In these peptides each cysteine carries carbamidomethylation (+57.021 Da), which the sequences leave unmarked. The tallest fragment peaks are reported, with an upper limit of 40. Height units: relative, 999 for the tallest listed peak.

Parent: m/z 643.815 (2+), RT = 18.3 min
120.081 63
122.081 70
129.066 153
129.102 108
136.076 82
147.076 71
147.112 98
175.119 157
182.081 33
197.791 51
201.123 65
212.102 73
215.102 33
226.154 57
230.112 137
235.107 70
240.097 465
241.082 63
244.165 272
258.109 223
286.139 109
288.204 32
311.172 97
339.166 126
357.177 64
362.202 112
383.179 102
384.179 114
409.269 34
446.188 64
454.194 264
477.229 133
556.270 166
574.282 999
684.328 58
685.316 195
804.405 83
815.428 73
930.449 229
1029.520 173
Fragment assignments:
mz,ion
129.10,y1-H2O
147.11,y1
215.10,int. VD
230.11,a2
240.10,b2-H2O
241.08,b2-NH3
258.11,b2
339.17,b3-H2O
357.18,b3
362.20,y4
454.19,b4-H2O
477.23,y5
556.27,y6-H2O
574.28,y6
684.33,y7-H2O
685.32,y7-NH3
815.43,y8
930.45,y9
1029.52,y10
Matches:
1. EQVDLQPN[Deamidated]GTGK: 99%
Matched intensity: 67% | Cleavages seen: 7 of 11 | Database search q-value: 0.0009 | Source protein: Ubiquitin carboxyl-terminal hydrolase 7 (USP7, A0A2B4S940) | Position in protein: 904-915 | Species: Stylophora pistillata | Measured neutral mass: 1285.615 Da | Stretches of unproven order: E1-Q2, L5-Q6, G9-G11

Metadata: The digest was prepared with trypsin. The method of fragmentation was HCD.